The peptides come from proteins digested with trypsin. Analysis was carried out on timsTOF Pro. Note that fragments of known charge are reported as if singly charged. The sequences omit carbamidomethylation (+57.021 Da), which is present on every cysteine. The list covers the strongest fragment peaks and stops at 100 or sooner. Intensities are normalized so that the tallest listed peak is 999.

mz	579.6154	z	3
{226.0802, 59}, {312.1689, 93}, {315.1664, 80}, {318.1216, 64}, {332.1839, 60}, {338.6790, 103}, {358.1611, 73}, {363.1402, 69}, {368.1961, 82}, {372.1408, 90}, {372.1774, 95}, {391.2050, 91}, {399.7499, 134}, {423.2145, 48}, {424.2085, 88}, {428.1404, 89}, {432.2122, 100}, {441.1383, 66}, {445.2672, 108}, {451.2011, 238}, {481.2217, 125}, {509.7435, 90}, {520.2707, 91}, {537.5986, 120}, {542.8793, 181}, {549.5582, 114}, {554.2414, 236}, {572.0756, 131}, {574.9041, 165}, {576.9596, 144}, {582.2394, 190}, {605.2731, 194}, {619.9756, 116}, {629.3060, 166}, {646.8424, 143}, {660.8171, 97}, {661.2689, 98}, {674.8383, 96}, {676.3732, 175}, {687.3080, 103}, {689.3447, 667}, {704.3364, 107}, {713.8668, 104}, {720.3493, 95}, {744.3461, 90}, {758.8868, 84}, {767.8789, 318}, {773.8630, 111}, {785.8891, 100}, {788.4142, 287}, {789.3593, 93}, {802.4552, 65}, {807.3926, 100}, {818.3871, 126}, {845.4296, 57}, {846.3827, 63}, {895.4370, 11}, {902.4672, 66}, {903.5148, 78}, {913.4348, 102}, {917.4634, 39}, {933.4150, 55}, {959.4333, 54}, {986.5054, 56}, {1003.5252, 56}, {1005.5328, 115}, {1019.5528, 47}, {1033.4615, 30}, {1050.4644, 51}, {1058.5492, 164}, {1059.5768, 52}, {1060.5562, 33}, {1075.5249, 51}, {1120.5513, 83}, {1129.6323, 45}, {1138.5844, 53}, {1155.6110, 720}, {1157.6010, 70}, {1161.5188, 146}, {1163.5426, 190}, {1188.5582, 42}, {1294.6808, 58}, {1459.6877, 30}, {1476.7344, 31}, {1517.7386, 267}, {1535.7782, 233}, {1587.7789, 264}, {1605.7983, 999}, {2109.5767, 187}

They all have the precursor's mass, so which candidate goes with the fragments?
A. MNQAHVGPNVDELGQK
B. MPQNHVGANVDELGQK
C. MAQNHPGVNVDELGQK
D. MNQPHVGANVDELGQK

MAQNHPGVNVDELGQK, candidate C. Matched b and y ion counts: 8 for A, 5 for B, 10 for C and 5 for D.

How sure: 0.99
Peaks accounted for:
y6: 689.3447
y7: 788.4142
y8: 902.4672
y10: 1058.5492
y11: 1155.6110
y12++: 646.8424
y14++: 767.8789
y15: 1605.7983
b5: 582.2394
b11: 1163.5426
y3-NH3: 315.1664
y11-NH3: 1138.5844
y14-NH3: 1517.7386
y14-H2O++: 758.8868
y15-H2O: 1587.7789
int DEL: 358.1611
int PGVN: 368.1961